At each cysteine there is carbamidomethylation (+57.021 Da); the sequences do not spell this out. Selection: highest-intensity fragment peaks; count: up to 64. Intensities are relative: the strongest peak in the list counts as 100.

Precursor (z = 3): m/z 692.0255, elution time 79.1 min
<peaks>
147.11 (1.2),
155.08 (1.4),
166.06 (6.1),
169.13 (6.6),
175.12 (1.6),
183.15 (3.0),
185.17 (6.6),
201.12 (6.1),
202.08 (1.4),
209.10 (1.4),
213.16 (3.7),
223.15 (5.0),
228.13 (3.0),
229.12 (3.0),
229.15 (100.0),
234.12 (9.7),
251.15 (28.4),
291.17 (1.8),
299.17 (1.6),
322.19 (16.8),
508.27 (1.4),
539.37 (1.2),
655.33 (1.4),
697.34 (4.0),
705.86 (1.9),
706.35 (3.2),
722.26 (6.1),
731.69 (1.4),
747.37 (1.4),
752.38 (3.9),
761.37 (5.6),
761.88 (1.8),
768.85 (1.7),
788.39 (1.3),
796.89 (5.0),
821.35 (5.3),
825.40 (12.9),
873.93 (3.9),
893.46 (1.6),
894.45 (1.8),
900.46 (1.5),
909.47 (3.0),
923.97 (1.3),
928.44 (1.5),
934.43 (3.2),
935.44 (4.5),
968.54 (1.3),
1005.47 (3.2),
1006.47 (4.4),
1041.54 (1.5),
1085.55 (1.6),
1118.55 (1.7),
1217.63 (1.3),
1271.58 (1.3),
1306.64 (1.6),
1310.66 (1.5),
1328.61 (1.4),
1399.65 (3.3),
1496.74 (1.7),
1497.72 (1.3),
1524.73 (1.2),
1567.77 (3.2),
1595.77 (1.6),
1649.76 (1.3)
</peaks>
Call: LHAWFSWLHQSQAGPVPL
Match probability: 99%
Could also be: nothing close
Molecular formula: C100H140N26O23 | Error: -1.8 ppm | Explained intensity: 59% | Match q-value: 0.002 | Neutral mass: 2073.055 Da | Order not shown by the fragments: L1-H2, S6-W7, H9-Q10, P17-L18
Fragment matches: y2 = 229.15, b2 = 251.15, b3 = 322.19, b4 = 508.27, b5 = 655.33, b7 = 928.44, b8 = 1041.54, b10 = 1306.64, b11^2 = 697.34, b12^2 = 761.37, b13^2 = 796.89, b14^2 = 825.40, b15^2 = 873.93, a2 = 223.15, GP internal = 155.08, HA internal = 209.10

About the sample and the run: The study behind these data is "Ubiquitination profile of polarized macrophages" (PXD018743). The biological material was derived from Mus musculus. Sample conditions: material: macrophages; treatment: interleukin-4; extract: K-ε-GG ubiquitin remnant peptide enrichment. Protein cleavage by trypsin. The instrument in this experiment was Q Exactive; ions were fragmented by HCD.